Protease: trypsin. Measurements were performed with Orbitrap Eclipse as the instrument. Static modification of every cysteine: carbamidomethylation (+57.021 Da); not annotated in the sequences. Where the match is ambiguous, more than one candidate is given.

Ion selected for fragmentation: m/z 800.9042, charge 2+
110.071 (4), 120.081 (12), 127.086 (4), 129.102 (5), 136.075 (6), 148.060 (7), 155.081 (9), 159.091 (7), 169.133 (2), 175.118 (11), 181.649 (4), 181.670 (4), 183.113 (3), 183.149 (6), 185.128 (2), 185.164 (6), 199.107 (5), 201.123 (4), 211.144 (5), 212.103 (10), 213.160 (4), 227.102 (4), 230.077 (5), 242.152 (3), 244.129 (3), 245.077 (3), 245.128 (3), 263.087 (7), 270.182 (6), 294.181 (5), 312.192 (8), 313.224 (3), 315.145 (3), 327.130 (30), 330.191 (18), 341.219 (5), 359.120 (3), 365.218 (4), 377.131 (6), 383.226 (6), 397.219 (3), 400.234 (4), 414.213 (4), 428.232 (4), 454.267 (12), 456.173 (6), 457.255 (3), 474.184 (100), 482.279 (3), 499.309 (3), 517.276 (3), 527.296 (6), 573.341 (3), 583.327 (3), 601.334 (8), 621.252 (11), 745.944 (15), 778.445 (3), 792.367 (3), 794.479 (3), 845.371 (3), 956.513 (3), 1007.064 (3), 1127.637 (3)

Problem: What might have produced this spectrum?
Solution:
1. VLGAWPITAAFPGGDE | 99%

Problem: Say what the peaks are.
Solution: {"120.081": "immonium F", "127.086": "int(PG-CO)", "148.060": "y1", "155.081": "int(PG)", "159.091": "immonium W", "183.149": "int(PI-CO)", "185.164": "a2", "211.144": "int(PI)", "212.103": "int(PGG)", "213.160": "b2", "230.077": "int(GGD)", "242.152": "int(LGA)", "244.129": "int(TAA)", "245.077": "y2-H2O", "245.128": "int(FP)", "263.087": "y2", "270.182": "b3", "294.181": "int(PIT-H2O)", "312.192": "int(PIT)", "313.224": "a4", "315.145": "int(GAW)", "327.130": "int(PGGD)", "341.219": "b4", "359.120": "y4-H2O", "377.131": "y4", "383.226": "int(PITA)", "428.232": "int(LGAW)", "454.267": "int(PITAA)", "456.173": "y5-H2O", "474.184": "y5", "527.296": "b5", "601.334": "int(PITAAF)", "621.252": "y6", "1127.637": "b11"}

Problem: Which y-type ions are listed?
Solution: y1, y2, y4, y5 and y6.

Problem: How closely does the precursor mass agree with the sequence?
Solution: The calculated m/z comes out at 800.9039, for an error of +0.3 ppm.